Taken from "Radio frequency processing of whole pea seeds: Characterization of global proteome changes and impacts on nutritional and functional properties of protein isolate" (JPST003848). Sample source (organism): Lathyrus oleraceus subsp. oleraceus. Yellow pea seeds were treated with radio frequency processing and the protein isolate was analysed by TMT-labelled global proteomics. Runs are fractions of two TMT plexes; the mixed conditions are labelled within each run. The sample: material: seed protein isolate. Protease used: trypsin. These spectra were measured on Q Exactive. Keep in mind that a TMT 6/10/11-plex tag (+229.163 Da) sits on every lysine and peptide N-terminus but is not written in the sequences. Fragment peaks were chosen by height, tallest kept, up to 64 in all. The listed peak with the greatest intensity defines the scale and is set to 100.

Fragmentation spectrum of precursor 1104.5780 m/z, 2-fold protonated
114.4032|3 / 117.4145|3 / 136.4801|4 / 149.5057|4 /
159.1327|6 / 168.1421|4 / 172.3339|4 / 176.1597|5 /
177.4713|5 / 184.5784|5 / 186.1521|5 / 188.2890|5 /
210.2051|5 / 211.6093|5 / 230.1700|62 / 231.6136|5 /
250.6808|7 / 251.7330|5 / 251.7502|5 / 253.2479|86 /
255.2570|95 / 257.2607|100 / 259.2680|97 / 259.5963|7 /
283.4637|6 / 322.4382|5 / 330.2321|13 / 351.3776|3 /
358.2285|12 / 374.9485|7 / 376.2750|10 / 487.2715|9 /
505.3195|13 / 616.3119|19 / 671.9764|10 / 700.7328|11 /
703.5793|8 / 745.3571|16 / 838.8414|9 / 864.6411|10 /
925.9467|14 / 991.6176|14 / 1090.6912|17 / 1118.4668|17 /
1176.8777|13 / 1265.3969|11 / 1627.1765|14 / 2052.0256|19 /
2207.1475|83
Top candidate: QEEEEEDVKEEK
Assignment confidence: confident, 99%
Modifications: only the fixed ones; Formula: C85[13C]12H157N18[15N]3O36; Matched intensity: 23%; Bond coverage: 8 of 11; Residues the ladder does not order: E5-D7, K9-E10
Assigned peaks: {"230.1700": "whole tag", "330.2321": "a1", "358.2285": "b1", "376.2750": "y1", "487.2715": "b2", "505.3195": "y2", "616.3119": "b3", "745.3571": "b4", "991.6176": "y4", "1090.6912": "y5", "1118.4668": "b7"}